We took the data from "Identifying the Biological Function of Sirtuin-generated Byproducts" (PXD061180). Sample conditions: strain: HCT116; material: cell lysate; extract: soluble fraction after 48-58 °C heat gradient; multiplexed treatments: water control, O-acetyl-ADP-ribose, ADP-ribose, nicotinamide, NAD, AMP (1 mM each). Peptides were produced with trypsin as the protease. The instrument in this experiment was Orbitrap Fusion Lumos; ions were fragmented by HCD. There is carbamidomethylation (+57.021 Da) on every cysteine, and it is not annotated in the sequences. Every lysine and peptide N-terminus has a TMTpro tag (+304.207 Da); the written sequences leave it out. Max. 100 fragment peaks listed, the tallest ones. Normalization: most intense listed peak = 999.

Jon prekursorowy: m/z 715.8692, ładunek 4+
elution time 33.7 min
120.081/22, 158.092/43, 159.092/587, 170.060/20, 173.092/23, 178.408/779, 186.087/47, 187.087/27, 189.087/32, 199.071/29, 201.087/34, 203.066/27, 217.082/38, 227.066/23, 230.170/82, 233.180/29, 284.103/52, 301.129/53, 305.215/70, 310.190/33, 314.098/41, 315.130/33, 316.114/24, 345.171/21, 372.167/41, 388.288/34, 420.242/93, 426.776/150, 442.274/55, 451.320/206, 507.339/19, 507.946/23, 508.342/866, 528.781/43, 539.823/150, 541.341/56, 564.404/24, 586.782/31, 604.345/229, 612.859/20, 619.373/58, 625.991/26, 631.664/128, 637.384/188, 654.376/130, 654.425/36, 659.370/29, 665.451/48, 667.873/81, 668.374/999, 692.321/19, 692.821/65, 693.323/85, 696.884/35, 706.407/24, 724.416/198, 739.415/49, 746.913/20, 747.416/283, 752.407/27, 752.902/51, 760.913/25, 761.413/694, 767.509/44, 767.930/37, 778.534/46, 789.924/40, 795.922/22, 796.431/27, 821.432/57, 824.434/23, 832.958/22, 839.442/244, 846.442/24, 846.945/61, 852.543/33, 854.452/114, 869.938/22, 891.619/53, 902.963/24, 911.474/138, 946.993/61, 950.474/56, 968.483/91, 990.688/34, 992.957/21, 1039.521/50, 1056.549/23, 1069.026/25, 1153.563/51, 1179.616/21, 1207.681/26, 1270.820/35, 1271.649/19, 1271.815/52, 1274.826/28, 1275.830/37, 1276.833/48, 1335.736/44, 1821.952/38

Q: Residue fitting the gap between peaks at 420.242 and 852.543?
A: The gap amounts to 432.301; the matching residue is lysine (K) with a TMTpro tag at residue mass 432.302.

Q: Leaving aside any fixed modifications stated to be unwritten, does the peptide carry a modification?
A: Modifications to report: none.

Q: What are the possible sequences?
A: DKPEEQWWNAEDSEGK
Match confidence: 99%
Also possible: n/a

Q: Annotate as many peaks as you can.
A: internal NA-CO = 158.092; W immonium = 159.092; internal AE-CO = 173.092; internal NA = 186.087; internal SE-CO = 189.087; internal SE-H2O = 199.071; internal AE = 201.087; internal DS = 203.066; internal SE = 217.082; internal WN = 301.129; intact tag = 305.215; y3-H2O^2+ = 310.190; internal NAE = 315.130; internal AED = 316.114; internal WNA = 372.167; b1 = 420.242; b2^2+ = 426.776; y1 = 451.320; y2 = 508.342; b4^2+ = 539.823; b5^2+ = 604.345; y3-H2O = 619.373; y3 = 637.384; b6-H2O^2+ = 659.370; b6^2+ = 668.374; y4-H2O = 706.407; y4 = 724.416; b7-H2O^2+ = 752.407; b7-NH3^2+ = 752.902; b7^2+ = 761.413; y5-H2O = 821.432; y5 = 839.442; b2 = 852.543; b8^2+ = 854.452; b9-NH3^2+ = 902.963; b9^2+ = 911.474; b10^2+ = 946.993; y6-H2O = 950.474; y6 = 968.483; y7 = 1039.521; b12^2+ = 1069.026; y8 = 1153.563; b5 = 1207.681; b6 = 1335.736; b9 = 1821.952